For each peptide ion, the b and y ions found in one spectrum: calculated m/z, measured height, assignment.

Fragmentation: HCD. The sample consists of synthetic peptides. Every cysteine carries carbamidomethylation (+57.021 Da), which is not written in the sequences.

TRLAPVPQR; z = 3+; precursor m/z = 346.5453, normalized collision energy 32
175.119 [38] y1;
186.124 [1] b3^2;
200.619 [8] y3^2;
221.642 [2] b4^2;
258.156 [8] b2;
270.169 [6] b5^2;
303.178 [11] y2;
371.240 [11] b3;
400.230 [76] y3;
442.277 [100] b4;
499.299 [4] y4;
596.352 [2] y5;
638.398 [2] b6

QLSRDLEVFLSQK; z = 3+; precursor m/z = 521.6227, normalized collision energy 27
147.113 [11] y1;
242.150 [6] b2;
275.171 [4] y2;
300.659 [1] b5^2;
311.682 [20] y5^2;
357.201 [3] b6^2;
361.216 [9] y6^2;
362.203 [39] y3;
421.722 [11] b7^2;
471.256 [7] b8^2;
475.287 [53] y4;
544.790 [2] b9^2;
617.843 [2] y10^2;
622.356 [100] y5;
661.359 [63] y11^2;
708.878 [2] b12^2;
713.394 [4] b6;
717.901 [18] y12^2;
721.424 [53] y6;
842.437 [27] b7;
850.467 [17] y7;
941.505 [10] b8;
963.551 [2] y8;
1088.573 [4] b9

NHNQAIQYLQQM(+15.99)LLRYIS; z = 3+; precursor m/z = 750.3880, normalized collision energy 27
106.050 [2] y1;
219.134 [8] y2;
252.109 [5] b2;
283.128 [6] b5^2;
339.670 [15] b6^2;
403.699 [22] b7^2;
485.230 [54] b8^2;
538.298 [23] y4;
541.773 [21] b9^2;
565.248 [22] b5;
651.382 [8] y5;
669.831 [8] b11^2;
678.332 [24] b6;
743.349 [22] b12^2;
786.416 [33] y12^2;
799.891 [9] b13^2;
806.390 [40] b7;
856.433 [16] b14^2;
911.502 [7] y7;
934.483 [100] b15^2;
969.454 [39] b8;
1016.015 [88] b16^2;
1039.560 [6] y8;
1082.538 [17] b9;
1167.619 [14] y9

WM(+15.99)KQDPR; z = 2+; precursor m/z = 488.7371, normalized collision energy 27
175.119 [6] y1;
272.172 [100] y2;
334.122 [5] b2;
462.217 [6] b3;
643.352 [11] y5;
705.302 [25] b5

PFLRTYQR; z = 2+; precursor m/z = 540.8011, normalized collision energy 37
175.119 [100] y1;
245.128 [66] b2;
303.178 [7] y2;
308.184 [1] b5^2;
358.213 [9] b3;
362.198 [6] y5^2;
389.716 [3] b6^2;
418.741 [17] y6^2;
453.745 [3] b7^2;
466.241 [12] y3;
492.275 [16] y7^2;
514.314 [14] b4;
567.289 [49] y4;
615.361 [7] b5;
778.425 [18] b6;
836.474 [3] y6;
906.483 [35] b7